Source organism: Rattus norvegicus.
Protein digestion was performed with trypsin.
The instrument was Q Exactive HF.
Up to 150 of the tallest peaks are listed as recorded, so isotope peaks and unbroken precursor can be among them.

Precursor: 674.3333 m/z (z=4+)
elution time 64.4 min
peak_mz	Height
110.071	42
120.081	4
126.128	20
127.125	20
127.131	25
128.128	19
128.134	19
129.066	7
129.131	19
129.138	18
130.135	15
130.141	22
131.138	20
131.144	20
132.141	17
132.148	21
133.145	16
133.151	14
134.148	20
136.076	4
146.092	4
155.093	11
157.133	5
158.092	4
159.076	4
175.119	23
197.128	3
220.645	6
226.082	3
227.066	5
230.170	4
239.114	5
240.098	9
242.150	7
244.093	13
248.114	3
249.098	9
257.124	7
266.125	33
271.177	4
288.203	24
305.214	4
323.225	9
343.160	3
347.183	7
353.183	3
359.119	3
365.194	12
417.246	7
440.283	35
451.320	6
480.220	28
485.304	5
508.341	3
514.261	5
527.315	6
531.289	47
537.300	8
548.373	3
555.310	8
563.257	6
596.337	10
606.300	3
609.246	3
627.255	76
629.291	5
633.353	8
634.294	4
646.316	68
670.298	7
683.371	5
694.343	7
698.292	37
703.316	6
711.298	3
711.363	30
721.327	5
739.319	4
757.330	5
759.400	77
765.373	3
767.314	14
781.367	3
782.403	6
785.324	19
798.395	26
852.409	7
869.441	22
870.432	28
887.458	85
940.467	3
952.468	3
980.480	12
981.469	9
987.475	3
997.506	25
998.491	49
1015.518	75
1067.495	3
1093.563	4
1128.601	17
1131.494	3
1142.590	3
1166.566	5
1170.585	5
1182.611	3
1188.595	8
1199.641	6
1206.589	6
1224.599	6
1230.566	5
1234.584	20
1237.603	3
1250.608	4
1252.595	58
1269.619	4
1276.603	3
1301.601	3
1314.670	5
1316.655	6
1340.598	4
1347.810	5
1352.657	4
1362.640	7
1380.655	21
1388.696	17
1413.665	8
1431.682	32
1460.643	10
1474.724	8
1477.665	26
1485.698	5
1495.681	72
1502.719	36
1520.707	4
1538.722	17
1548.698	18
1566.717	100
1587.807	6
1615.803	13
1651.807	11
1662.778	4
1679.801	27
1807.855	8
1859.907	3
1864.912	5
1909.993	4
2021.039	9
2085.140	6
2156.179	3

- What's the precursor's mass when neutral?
  First m/z − 1.00728, then × 4: 2693.304 Da.

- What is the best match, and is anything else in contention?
  (+304.21)-HQVDM(+15.99)ASYQDAIQQLDNELR
Certainty: very strong, 99%

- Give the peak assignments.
  1566.72 b11 | 887.46 y7 | 759.40 y6 | 1015.52 y8 | 1495.68 b10 | 646.32 y5 | 1252.60 b8 | 998.49 y8-NH3 | 531.29 y4 | 110.07 immonium H | 1502.72 b11-CH4SO | 1431.68 b10-CH4SO | 870.43 y7-NH3 | 1679.80 b12 | 1477.67 b10-H2O | 997.51 y8-H2O | 127.13 tag reporter | 288.20 y2 | 175.12 y1 | 130.14 tag reporter | 869.44 y7-H2O | 1380.66 b9 | 132.15 tag reporter | 134.15 tag reporter | 127.13 tag reporter | 131.14 tag reporter | 126.13 tag reporter | 131.14 tag reporter | 1234.58 b8-H2O | 129.13 tag reporter | 128.13 tag reporter | 128.13 tag reporter | 129.14 tag reporter | 1548.70 b11-H2O | 1128.60 y9 | 1538.72 a11 | 132.14 tag reporter | 133.15 tag reporter | 130.14 tag reporter | 133.15 tag reporter | 244.09 internal QD | 1615.80 b12-CH4SO | 1651.81 a12 | 1807.86 b13 | 1188.60 b8-CH4SO | 257.12 internal QQ | 417.25 y3 | 1362.64 b9-H2O | 242.15 internal IQ | 1316.66 b9-CH4SO | 1224.60 a8 | 1199.64 y10 | 1314.67 y11 | 629.29 y5-NH3 | 514.26 y4-NH3 | 1662.78 b12-NH3 | 158.09 y1-NH3 | 305.21 cleaved tag | 159.08 internal AS | 271.18 y2-NH3 | 136.08 immonium Y | 1352.66 a9 | 359.12 internal DNE | 343.16 internal QVD | 1182.61 y10-NH3